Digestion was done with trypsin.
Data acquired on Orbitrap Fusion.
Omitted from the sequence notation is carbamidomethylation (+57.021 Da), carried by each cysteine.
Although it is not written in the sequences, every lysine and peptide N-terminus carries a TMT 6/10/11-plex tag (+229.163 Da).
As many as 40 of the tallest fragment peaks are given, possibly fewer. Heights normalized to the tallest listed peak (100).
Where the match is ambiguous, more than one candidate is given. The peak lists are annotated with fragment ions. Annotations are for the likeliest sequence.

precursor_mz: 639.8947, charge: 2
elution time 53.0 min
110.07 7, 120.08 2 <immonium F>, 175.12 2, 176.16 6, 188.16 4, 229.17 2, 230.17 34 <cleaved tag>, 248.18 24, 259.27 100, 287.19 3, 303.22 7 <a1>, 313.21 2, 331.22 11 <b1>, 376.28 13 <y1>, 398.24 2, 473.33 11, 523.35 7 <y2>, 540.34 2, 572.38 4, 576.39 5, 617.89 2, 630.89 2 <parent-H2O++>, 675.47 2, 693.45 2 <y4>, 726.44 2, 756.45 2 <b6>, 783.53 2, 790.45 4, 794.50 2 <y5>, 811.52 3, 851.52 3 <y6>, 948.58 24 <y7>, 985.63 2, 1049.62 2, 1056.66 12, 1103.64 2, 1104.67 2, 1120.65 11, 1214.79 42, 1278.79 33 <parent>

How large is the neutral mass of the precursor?
Take the m/z, subtract 1.00728, multiply what remains by 2, and you get 1277.775 Da.

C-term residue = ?
Lysine, K.

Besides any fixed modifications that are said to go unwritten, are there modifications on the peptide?
No, nothing to report.

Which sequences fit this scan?
#1 TPGTGIFK, confident

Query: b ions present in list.
b1 and b6.

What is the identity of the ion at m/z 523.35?
mz=523.35; ion=y2; description=the last 2 residues (FK), charge 1+

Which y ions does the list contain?
y1, y2, y4, y5, y6 and y7.

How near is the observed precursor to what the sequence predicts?
That is an error of -0.1 ppm, since the calculated m/z is 639.8947.